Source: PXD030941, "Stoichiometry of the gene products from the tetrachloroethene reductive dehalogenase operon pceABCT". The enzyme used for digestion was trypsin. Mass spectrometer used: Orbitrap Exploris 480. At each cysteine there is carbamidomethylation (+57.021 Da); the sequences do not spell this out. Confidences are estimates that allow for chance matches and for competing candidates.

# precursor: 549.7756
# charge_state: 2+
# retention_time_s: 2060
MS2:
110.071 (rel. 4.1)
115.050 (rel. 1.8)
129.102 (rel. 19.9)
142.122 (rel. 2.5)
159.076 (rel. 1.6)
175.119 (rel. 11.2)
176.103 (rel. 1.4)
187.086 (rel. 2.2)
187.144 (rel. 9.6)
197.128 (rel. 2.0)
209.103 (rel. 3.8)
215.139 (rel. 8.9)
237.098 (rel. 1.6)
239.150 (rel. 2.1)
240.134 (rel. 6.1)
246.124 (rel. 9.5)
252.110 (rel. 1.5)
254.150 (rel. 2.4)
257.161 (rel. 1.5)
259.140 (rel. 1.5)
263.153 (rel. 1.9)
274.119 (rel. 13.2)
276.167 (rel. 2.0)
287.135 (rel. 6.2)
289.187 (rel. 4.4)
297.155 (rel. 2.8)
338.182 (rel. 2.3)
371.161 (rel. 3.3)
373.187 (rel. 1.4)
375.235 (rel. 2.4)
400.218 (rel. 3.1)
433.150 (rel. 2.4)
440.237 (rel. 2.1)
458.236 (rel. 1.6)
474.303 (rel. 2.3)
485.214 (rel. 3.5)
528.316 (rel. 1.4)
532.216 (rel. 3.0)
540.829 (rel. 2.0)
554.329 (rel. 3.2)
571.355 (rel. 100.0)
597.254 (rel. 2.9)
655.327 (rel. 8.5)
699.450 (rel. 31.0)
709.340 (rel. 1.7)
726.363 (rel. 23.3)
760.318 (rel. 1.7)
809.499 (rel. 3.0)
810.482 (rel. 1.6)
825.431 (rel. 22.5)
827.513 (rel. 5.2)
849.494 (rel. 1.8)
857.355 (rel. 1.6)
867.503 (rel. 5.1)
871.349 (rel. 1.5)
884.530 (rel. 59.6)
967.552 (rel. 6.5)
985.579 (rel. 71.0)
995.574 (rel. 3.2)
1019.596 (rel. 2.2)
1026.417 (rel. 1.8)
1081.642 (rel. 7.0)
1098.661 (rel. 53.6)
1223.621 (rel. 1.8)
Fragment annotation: 175.12: y1, 440.24: y3, 655.33: y5, 726.36: y6, 825.43: y7, 274.12: b2, 373.19: b3, 709.34: y6-17, 246.12: a2, 110.07: imm H
Hits:
* SWVASQHQR 0.99
Mods: none | Monoisotopic mass: 1097.5366 Da | Error: +0.0 ppm | Matched intensity: 17% | Backbone bonds with an ion: 5 of 8 | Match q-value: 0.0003
Likely co-fragmented peptide: ITGQKPVVTR (2+), giving 215.14: b2, 276.17: y2, 375.24: y3, 400.22: b4, 474.30: y4, 528.32: b5, 571.36: y5, 699.45: y6, 827.51: y7, 884.53: y8, 985.58: y9